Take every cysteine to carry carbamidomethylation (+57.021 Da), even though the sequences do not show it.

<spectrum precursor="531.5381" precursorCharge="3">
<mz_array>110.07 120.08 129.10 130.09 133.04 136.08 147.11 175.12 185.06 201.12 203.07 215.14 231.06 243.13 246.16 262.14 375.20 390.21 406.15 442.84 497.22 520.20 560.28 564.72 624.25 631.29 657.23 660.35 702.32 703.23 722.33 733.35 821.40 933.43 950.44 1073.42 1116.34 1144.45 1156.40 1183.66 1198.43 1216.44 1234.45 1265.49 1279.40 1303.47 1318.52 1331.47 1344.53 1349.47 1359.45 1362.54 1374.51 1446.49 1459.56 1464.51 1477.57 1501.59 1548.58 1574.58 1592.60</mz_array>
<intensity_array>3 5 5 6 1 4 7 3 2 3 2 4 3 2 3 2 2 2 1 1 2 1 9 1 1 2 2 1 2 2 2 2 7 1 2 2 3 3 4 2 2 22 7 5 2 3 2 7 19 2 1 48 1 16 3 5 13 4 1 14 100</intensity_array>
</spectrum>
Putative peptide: unidentified

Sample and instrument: Organism(s): Homo sapiens. Conditions of this sample: strain: Jurkat T cells with Raji B cells; material: cell lysate; extract: Strep-Tactin affinity purification of PD-1 complexes. The enzyme used for digestion was trypsin. Data acquired on Orbitrap Fusion Lumos. Peaks come from MaxQuant's processed lists, in which most multiply charged fragments are given as 1+.